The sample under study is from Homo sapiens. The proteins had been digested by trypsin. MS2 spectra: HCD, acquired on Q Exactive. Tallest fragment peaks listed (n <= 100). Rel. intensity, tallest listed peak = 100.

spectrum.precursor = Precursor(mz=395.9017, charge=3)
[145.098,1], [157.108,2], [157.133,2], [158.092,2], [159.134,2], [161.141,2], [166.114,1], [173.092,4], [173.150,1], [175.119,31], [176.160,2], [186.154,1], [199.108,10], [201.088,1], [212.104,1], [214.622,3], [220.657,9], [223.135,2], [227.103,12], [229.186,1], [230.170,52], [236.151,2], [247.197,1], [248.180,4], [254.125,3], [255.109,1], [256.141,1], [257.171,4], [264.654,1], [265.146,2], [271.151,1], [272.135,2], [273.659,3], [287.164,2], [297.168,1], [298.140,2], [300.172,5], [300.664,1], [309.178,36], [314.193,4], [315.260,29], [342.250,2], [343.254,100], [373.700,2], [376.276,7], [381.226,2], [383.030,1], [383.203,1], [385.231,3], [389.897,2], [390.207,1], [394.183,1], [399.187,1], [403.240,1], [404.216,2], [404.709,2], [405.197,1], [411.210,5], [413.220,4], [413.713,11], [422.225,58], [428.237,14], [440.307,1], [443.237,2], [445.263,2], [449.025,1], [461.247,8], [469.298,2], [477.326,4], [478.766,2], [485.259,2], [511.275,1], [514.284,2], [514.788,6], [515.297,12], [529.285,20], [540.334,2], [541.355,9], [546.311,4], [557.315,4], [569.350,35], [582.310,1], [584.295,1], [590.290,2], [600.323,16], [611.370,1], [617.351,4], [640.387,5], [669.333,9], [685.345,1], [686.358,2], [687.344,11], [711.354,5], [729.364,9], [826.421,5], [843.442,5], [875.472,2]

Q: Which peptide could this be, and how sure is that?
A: [TMT6plex]-IPEATNRR
P(correct): 0.99

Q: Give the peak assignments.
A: {"175.119": "y1", "166.114": "y2²⁺", "445.263": "y3", "223.135": "y3²⁺", "546.311": "y4", "273.659": "y4²⁺", "617.351": "y5", "309.178": "y5²⁺", "373.700": "y6²⁺", "843.442": "y7", "422.225": "y7²⁺", "343.254": "b1", "440.307": "b2", "569.350": "b3", "640.387": "b4", "157.108": "y1-H2O", "158.092": "y1-NH3", "314.193": "y2-NH3", "428.237": "y3-NH3", "214.622": "y3-NH3²⁺", "529.285": "y4-NH3", "264.654": "y4-H2O²⁺", "265.146": "y4-NH3²⁺", "600.323": "y5-NH3", "300.172": "y5-H2O²⁺", "300.664": "y5-NH3²⁺", "729.364": "y6-NH3", "826.421": "y7-NH3", "413.220": "y7-H2O²⁺", "413.713": "y7-NH3²⁺", "315.260": "a1", "541.355": "a3", "389.897": "parent-H2O³⁺", "145.098": "int AT-CO", "173.092": "int AT", "199.108": "int PE-CO", "201.088": "int EA", "227.103": "int PE", "271.151": "int NR", "298.140": "int PEA", "399.187": "int PEAT", "443.237": "int ATNR", "669.333": "int PEATNR", "230.170": "whole tag"}

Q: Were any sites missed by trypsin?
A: Yes, 1; the enzyme did not cut after R7.

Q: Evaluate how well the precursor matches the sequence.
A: Taking 395.9016 as the calculated m/z, the error equals +0.3 ppm.

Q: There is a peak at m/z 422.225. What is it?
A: The annotation at m/z 422.225 is y7²⁺, which stands for the last 7 residues (PEATNRR), charge 2+.